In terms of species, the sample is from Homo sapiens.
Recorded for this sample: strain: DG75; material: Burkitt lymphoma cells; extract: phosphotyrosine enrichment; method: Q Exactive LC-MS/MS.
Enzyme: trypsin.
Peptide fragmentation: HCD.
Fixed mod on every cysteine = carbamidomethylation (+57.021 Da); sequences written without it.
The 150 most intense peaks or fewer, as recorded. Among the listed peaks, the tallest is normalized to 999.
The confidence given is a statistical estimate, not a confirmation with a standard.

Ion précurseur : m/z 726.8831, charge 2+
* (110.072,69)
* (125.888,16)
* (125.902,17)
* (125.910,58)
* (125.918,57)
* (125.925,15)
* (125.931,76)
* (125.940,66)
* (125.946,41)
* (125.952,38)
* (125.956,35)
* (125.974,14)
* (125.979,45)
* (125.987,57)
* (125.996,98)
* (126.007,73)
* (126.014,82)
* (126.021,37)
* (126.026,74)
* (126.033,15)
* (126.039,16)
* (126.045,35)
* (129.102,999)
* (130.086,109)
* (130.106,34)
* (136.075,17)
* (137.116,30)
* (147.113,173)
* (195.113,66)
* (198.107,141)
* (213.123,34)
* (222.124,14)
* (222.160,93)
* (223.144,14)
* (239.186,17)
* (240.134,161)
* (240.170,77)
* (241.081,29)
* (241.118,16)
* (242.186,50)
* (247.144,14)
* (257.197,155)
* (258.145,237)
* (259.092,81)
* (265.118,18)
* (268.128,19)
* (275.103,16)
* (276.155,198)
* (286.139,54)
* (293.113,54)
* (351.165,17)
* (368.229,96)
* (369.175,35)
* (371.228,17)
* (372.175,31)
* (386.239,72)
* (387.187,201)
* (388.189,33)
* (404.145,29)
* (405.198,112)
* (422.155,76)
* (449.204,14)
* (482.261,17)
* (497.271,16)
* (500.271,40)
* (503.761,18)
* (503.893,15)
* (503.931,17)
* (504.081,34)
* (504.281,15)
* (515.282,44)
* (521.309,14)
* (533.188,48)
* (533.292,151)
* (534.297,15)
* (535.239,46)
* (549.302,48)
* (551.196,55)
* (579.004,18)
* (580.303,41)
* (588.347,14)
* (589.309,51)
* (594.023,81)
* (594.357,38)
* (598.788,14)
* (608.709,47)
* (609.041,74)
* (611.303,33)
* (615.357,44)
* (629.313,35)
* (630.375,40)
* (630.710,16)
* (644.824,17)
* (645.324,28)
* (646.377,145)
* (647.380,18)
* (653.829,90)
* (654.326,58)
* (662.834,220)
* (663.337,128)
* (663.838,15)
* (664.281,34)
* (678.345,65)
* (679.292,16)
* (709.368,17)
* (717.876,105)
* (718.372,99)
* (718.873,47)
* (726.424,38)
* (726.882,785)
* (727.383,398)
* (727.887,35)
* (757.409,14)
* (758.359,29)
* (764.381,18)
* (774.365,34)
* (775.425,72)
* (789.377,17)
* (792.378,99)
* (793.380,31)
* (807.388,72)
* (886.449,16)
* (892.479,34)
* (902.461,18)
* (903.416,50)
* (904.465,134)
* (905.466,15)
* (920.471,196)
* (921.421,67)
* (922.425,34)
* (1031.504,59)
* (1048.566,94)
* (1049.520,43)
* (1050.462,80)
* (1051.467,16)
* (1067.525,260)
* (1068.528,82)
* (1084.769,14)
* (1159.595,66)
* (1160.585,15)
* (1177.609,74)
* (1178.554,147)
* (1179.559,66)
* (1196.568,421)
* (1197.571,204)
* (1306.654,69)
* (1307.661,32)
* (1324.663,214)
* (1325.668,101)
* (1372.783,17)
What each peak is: [(147.113, "y1"), (276.155, "y2"), (405.198, "y3"), (533.292, "y4"), (646.377, "y5"), (775.425, "y6"), (904.465, "y7"), (1067.525, "y8"), (1196.568, "y9"), (598.788, "y9²⁺"), (1324.663, "y10"), (662.834, "y10²⁺"), (257.197, "b2"), (386.239, "b3"), (549.302, "b4"), (678.345, "b5"), (807.388, "b6"), (920.471, "b7"), (1048.566, "b8"), (1177.609, "b9"), (589.309, "b9²⁺"), (1306.654, "b10"), (653.829, "b10²⁺"), (129.102, "y1-H2O"), (130.086, "y1-NH3"), (258.145, "y2-H2O"), (387.187, "y3-H2O"), (515.282, "y4-H2O"), (757.409, "y6-H2O"), (886.449, "y7-H2O"), (1049.520, "y8-H2O"), (1178.554, "y9-H2O"), (239.186, "b2-H2O"), (240.170, "b2-NH3"), (368.229, "b3-H2O"), (789.377, "b6-H2O"), (902.461, "b7-H2O"), (1159.595, "b9-H2O"), (580.303, "b9-H2O²⁺"), (644.824, "b10-H2O²⁺"), (521.309, "a4"), (892.479, "a7"), (717.876, "parent-H2O²⁺"), (726.882, "parent²⁺"), (241.081, "int(EE-H2O)"), (242.186, "int(LK)"), (259.092, "int(EE)"), (265.118, "int(EY-CO)"), (275.103, "int(EY-H2O)"), (293.113, "int(EY)"), (371.228, "int(ELK)"), (372.175, "int(EEL)"), (404.145, "int(EYE-H2O)"), (422.155, "int(EYE)"), (500.271, "int(EELK)"), (535.239, "int(YEEL)"), (551.196, "int(EYEE)"), (136.075, "imm(Y)"), (130.106, "y1-H2O isotope"), (388.189, "y3-H2O isotope"), (534.297, "y4 isotope"), (647.380, "y5 isotope"), (654.326, "b10²⁺ isotope"), (663.337, "y10²⁺ isotope"), (663.838, "y10²⁺ 2nd isotope"), (718.372, "parent-H2O²⁺ isotope"), (718.873, "parent-H2O²⁺ 2nd isotope"), (727.383, "parent²⁺ isotope"), (727.887, "parent²⁺ 2nd isotope"), (905.466, "y7 isotope"), (1068.528, "y8 isotope"), (1179.559, "y9-H2O isotope"), (1197.571, "y9 isotope"), (1307.661, "b10 isotope"), (1325.668, "y10 isotope")]
Peptide: KKEYEELKEEK [0.99]
PTMs: none | Formula: C64H105N15O23 | Precursor mass error: +0.6 ppm | Protein's organism: Homo sapiens | Precursor neutral mass: 1451.752 Da | Order not shown by the fragments: none